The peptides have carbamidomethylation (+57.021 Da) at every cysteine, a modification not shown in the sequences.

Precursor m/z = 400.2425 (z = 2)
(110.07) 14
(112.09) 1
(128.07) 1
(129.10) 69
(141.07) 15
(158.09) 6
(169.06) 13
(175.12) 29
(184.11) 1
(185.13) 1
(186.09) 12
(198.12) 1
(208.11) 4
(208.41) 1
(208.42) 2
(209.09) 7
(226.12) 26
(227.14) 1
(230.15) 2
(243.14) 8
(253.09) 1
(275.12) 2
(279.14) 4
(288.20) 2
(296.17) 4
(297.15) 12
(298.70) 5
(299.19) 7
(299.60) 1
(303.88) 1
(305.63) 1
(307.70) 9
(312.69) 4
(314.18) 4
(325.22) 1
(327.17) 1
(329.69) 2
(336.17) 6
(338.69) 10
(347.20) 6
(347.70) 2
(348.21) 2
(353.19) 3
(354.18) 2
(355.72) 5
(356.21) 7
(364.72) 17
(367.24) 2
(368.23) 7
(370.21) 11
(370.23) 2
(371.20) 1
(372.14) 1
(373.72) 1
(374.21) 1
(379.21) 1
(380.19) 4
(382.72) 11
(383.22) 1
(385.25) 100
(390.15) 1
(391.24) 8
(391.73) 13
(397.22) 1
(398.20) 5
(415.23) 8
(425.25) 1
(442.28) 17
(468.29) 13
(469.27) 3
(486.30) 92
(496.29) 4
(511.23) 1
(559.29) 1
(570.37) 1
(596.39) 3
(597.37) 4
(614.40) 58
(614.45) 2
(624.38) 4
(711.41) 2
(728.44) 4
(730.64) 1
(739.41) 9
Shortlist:
1. ANKTPIR 50%
2. ANKTPLR 50%
Mass alone cannot separate the I and L versions.
Explained peaks (best match): 112.09 = immonium R-NH3 | 158.09 = a2 | 169.06 = b2-NH3 | 175.12 = y1 | 186.09 = b2 | 230.15 = internal KT | 243.14 = internal NK | 288.20 = y2 | 296.17 = b3-H2O | 297.15 = b3-NH3 | 298.70 = y5-H2O++ | 299.19 = y5-NH3++ | 307.70 = y5++ | 314.18 = b3 | 355.72 = y6-H2O++ | 356.21 = y6-NH3++ | 364.72 = y6++ | 367.24 = y3-H2O | 368.23 = y3-NH3 | 385.25 = y3 | 391.24 = p-H2O++ | 391.73 = p-NH3++ | 397.22 = b4-H2O | 398.20 = b4-NH3 | 415.23 = b4 | 468.29 = y4-H2O | 469.27 = y4-NH3 | 486.30 = y4 | 596.39 = y5-H2O | 597.37 = y5-NH3 | 614.40 = y5 | 711.41 = y6-NH3 | 728.44 = y6

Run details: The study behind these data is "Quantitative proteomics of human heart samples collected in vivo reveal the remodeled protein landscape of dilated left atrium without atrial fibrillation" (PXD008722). In terms of species, the sample is from Homo sapiens. Conditions of this sample: material: right atrium biopsy; clinical group: mitral valve regurgitation; fraction: 12. The protease here was trypsin. Peptides were fragmented with HCD and the spectra were recorded on Q Exactive.